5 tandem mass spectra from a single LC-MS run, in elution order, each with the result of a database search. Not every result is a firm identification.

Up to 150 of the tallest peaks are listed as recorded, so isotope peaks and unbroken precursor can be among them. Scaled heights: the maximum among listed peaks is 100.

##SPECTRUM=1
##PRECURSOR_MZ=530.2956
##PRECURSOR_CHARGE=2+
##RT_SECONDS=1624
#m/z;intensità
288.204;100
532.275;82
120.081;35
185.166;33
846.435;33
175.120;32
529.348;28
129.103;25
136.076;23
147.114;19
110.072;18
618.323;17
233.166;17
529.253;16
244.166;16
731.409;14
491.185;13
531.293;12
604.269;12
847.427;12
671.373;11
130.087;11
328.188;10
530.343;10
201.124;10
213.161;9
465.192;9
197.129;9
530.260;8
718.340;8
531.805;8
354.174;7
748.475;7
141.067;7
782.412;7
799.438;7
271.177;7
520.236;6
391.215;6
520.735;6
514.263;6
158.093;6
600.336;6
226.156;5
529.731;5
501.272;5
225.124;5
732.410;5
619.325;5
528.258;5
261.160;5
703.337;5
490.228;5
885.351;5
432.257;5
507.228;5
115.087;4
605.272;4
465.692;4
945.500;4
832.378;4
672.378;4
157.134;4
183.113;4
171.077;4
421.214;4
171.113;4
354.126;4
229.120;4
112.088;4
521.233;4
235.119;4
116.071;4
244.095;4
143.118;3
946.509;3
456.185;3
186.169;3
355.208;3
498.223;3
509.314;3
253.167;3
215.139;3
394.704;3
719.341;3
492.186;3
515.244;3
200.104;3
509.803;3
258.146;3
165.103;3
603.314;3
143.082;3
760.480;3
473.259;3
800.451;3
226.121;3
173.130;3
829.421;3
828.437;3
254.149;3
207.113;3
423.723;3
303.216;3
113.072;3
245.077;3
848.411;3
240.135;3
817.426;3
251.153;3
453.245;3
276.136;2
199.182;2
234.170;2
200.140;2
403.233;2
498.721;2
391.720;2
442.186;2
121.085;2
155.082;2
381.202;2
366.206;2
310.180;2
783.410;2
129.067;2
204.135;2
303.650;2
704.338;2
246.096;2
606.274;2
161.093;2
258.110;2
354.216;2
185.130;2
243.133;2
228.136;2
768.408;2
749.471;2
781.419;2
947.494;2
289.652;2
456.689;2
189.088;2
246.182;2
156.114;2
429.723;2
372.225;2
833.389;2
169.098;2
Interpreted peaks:
147.11 y1 +K
244.17 y2 +P
372.23 y3 +Q
501.27 y4 +E
600.34 y5 +V
671.37 y6 +A
799.44 y7 +Q
261.16 b2 +LF
129.10 y1-18
130.09 y1-17
226.16 y2-18
354.22 y3-18
781.42 y7-18
782.41 y7-17
391.22 y7-18(2+)
233.17 a2
120.08 immonium F
121.09 immonium F isotope
234.17 a2 isotope
391.72 y7-18(2+) isotope
672.38 y6 isotope
783.41 y7-17 isotope
Call: LFQAVEQPK (prob. 0.90)
Modifications: none | Precursor mass error: +0.6 ppm | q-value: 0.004

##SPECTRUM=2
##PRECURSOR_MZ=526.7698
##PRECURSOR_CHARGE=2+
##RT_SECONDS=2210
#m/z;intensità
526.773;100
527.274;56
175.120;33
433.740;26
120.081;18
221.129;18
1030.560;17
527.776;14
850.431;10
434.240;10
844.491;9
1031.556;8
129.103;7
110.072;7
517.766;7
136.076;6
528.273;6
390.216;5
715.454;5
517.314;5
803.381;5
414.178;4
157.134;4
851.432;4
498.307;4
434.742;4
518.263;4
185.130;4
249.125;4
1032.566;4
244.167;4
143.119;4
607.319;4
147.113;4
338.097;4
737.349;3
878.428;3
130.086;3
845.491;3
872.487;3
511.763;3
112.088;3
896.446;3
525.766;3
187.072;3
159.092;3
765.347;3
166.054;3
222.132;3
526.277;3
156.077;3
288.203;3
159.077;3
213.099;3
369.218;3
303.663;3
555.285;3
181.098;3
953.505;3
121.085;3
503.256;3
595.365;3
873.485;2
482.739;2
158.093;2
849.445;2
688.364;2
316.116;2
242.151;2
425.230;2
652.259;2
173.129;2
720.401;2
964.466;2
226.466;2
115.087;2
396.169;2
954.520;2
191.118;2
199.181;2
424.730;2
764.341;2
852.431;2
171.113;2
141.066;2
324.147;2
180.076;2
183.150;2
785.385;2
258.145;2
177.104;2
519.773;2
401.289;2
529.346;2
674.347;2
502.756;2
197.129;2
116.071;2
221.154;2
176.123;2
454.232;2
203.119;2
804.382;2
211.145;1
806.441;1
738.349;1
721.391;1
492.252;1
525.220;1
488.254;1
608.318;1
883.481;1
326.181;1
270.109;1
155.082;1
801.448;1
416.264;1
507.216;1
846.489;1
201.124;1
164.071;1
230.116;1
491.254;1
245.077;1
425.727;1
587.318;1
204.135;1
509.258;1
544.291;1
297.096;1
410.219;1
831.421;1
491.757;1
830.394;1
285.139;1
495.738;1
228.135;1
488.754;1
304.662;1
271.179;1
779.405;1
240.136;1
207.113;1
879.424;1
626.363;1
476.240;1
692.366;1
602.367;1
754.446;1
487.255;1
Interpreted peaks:
175.12 y1 +R
288.20 y2 +I
401.29 y3 +I
602.37 y5 +SN
715.45 y6 +I
844.49 y7 +E
491.25 y8(2+) +D[+21.9819]
338.10 b3 +AD[+21.9819]E
652.26 b6 +ISN
765.35 b7 +I
878.43 b8 +I
158.09 y1-17
271.18 y2-17
498.31 y4-17
964.47 y8-17
482.74 y8-17(2+)
737.35 a7
850.43 a8
517.77 precursor-18(2+)
526.77 precursor(2+)
112.09 immonium R-17
176.12 y1 isotope
491.76 y8(2+) isotope
518.26 precursor-18(2+) isotope
527.27 precursor(2+) isotope
527.78 precursor(2+) 2nd isotope
528.27 precursor(2+) 3rd isotope
738.35 a7 isotope
845.49 y7 isotope
846.49 y7 2nd isotope
851.43 a8 isotope
852.43 a8 2nd isotope
Call: ADEISNIIR and a sodium ion in place of a proton (+21.982 Da), position not fixed by the fragments (prob. 0.90)

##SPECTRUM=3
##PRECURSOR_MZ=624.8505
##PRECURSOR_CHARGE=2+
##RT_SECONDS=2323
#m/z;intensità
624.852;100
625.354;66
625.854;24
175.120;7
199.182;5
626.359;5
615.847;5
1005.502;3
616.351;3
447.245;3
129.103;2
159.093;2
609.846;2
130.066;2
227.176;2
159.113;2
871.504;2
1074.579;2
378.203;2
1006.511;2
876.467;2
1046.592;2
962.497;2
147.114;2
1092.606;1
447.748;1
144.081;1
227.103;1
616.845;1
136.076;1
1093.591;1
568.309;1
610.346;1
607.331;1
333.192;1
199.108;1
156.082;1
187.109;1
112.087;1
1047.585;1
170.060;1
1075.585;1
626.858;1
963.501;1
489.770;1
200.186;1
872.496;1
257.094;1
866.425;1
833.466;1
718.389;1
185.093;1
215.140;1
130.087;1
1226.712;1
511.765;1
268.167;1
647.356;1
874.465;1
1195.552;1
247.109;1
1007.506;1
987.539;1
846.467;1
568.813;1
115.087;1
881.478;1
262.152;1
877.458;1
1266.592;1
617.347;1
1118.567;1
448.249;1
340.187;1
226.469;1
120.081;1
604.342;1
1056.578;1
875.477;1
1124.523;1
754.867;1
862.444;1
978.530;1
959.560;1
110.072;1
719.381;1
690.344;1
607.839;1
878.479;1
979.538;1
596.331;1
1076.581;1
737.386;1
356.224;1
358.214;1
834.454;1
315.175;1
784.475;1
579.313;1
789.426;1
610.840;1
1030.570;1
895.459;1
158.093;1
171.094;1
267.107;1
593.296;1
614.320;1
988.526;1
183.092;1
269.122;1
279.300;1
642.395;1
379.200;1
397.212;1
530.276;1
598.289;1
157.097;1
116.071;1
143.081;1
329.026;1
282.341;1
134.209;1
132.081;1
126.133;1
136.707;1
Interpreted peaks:
175.12 y1 +R
262.15 y2 +S
642.40 y6
784.48 y8 +AA
871.50 y9 +S
511.77 y10(2+) +E[+21.9819]
568.31 y11(2+) +I
227.18 b2 +LI
378.20 b3 +E[+21.9819]
874.47 b9
987.54 b10 +I
1074.58 b11 +S
158.09 y1-17
358.21 y3-17
1005.50 y10-17
1118.57 y11-17
1056.58 b11-18
199.18 a2
846.47 a9
959.56 a10
1046.59 a11
615.85 precursor-18(2+)
624.85 precursor(2+)
268.17 int PGI
112.09 immonium R-17
200.19 a2 isotope
568.81 y11(2+) isotope
616.35 precursor-18(2+) isotope
625.35 precursor(2+) isotope
625.85 precursor(2+) 2nd isotope
626.36 precursor(2+) 3rd isotope
1006.51 y10-17 isotope
1007.51 y10-17 2nd isotope
1075.59 b11 isotope
1076.58 b11 2nd isotope
Call: LIESAAPGIISR + a sodium ion in place of a proton (+21.982 Da) (site open) (prob. 0.90)

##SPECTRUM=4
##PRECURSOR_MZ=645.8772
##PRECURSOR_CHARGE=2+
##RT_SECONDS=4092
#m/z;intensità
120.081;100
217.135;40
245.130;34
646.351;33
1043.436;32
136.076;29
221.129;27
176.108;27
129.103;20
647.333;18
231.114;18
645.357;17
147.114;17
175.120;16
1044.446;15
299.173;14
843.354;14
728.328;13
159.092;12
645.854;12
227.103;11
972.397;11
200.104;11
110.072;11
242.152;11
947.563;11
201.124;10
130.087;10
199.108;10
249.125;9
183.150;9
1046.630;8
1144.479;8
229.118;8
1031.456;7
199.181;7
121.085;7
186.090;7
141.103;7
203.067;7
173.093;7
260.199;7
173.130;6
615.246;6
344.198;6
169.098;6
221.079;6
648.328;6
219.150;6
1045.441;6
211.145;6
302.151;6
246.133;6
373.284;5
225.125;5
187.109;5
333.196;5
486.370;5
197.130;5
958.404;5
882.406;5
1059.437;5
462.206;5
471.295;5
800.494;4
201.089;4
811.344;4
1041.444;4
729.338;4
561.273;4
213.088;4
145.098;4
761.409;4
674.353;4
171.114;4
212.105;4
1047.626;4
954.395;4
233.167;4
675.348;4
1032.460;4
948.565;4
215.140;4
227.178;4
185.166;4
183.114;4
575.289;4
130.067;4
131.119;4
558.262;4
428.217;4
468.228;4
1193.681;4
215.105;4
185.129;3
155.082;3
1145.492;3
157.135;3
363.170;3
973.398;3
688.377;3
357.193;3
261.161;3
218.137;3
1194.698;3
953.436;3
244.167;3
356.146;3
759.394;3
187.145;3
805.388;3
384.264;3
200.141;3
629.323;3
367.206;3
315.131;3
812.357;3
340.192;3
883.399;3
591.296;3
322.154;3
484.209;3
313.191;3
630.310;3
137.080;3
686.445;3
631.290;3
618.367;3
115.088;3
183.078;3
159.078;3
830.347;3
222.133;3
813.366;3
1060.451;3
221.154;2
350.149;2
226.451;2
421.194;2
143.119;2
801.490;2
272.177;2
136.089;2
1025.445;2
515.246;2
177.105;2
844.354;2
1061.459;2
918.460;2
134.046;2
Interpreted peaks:
147.11 y1 +K
260.20 y2 +L
373.28 y3 +L
486.37 y4 +I
686.45 y6 +AE
800.49 y7 +N
947.56 y8 +F
1046.63 y9 +V
245.13 b2 +PF
344.20 b3 +V
805.39 b7
129.10 y1-18
130.09 y1-17
217.14 a2
315.13 int NAE
428.22 int NAEI
120.08 immonium F
121.09 immonium F isotope
218.14 a2 isotope
246.13 b2 isotope
948.57 y8 isotope
1047.63 y9 isotope
Call: PFVFNAEILLK (prob. 0.99)
Modifications: none | Precursor mass error: +1.2 ppm | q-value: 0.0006

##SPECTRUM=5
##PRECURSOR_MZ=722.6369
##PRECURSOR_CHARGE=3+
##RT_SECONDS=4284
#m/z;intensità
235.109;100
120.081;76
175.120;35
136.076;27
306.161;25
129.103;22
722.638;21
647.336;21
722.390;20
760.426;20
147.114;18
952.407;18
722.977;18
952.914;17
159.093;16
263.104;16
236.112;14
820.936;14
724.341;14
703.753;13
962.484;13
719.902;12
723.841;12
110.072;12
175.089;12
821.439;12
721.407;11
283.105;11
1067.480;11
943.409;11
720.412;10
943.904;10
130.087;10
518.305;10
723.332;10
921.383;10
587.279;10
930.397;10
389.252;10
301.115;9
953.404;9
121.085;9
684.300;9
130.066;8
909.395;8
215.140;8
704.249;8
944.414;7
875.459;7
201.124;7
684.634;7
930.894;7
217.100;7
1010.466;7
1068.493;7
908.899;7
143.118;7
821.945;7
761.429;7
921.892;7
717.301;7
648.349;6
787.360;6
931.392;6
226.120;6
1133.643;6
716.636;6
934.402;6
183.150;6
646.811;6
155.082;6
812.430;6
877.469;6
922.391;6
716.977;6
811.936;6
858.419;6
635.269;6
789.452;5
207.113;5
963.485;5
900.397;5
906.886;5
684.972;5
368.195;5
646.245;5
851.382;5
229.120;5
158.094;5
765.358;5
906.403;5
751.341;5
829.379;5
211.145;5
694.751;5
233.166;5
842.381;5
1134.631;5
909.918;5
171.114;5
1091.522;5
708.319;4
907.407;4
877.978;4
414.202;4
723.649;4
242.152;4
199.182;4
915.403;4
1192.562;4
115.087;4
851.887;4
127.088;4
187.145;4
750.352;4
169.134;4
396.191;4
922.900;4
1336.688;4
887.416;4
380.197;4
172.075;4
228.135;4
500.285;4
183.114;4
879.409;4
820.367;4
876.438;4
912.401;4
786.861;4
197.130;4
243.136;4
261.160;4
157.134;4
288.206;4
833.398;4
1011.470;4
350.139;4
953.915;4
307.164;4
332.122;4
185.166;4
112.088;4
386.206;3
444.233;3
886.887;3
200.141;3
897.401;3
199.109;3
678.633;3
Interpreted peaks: none made
Call: no reliable match

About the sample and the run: For digestion, trypsin was used. Fragmented by HCD.